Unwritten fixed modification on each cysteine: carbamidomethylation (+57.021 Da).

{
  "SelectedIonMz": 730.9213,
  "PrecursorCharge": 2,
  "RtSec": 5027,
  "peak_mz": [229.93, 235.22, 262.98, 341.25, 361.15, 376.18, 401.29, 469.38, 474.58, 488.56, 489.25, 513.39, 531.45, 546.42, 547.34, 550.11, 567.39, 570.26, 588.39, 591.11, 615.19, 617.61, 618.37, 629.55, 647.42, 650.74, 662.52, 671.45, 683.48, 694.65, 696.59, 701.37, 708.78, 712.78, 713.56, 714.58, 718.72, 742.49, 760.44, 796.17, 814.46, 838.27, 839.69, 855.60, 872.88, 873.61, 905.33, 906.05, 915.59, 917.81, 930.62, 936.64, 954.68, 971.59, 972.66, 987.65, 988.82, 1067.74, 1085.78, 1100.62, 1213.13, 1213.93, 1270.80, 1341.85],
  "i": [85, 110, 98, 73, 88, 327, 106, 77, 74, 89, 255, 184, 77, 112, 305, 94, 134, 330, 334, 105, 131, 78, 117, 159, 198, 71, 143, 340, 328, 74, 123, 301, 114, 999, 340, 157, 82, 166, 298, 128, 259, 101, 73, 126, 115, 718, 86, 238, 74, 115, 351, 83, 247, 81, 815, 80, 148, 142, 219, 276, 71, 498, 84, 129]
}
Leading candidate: DFLIGTLIGGIIGAT - 0.99
Mods: none
Calculated mass: 1459.8286 Da
Mass error: -0.4 ppm
Bond coverage: 13 of 14
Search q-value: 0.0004
Neutral mass: 1459.828 Da
Order not shown by the fragments: D1-F2
Interpreted peaks: {"y4": 361.15, "y5 +I": 474.58, "y6 +G": 531.45, "y7 +G": 588.39, "y8 +I": 701.37, "y9 +L": 814.46, "y10 +T": 915.59, "y11 +G": 972.66, "y12 +I": 1085.78, "b2 +DF": 262.98, "b3 +L": 376.18, "b4 +I": 489.25, "b5 +G": 546.42, "b6 +T": 647.42, "b7 +L": 760.44, "b8 +I": 873.61, "b9 +G": 930.62, "b10 +G": 987.65, "b11 +I": 1100.62, "b12 +I": 1213.93, "b13 +G": 1270.80, "b14 +A": 1341.85, "y6-H2O": 513.39, "y11-H2O": 954.68, "y12-H2O": 1067.74, "b6-H2O": 629.55, "b7-H2O": 742.49, "b8-H2O": 855.60, "a2": 235.22}

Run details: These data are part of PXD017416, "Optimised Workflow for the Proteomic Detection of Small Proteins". Species: Bacillus subtilis subsp. subtilis str. 168. Protease for the digest: trypsin. Fragmentation: CID. Expect fragment mass errors of up to 0.5 m/z.